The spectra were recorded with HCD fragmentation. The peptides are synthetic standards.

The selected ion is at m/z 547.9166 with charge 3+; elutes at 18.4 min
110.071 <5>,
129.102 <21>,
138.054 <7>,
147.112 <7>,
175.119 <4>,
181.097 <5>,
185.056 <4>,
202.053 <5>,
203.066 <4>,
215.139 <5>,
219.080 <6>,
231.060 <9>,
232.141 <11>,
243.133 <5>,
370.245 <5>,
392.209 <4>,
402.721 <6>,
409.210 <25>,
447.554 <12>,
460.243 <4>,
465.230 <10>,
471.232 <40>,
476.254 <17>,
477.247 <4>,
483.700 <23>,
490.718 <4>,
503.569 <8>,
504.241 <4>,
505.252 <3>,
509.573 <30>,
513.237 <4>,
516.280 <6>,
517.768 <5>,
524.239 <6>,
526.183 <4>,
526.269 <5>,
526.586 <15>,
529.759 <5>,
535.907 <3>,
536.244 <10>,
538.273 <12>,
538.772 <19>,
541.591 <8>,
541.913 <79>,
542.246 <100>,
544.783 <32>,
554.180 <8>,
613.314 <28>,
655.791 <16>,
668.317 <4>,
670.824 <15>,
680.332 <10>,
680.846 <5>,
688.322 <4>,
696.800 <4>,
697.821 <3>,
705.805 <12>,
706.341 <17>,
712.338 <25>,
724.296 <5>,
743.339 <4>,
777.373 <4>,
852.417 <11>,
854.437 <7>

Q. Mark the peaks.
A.
* 110.071 = imm. H
* 175.119 = y1
* 181.097 = y3++
* 203.066 = a2
* 215.139 = int. LE-CO
* 231.060 = b2
* 232.141 = y2
* 243.133 = int. LE
* 402.721 = y7++
* 447.554 = y11+++
* 471.232 = y12+++
* 476.254 = y8++
* 509.573 = y13+++
* 541.913 = precursor-H2O+++
* 542.246 = precursor-NH3+++
* 544.783 = y9++
* 554.180 = b5
* 613.314 = y10++
* 670.824 = y11++
* 696.800 = b12-H2O++
* 697.821 = y12-NH3++
* 705.805 = b12++
* 706.341 = y12++

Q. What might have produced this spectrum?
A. {"DDADHHFSRSLEGR": 0.99}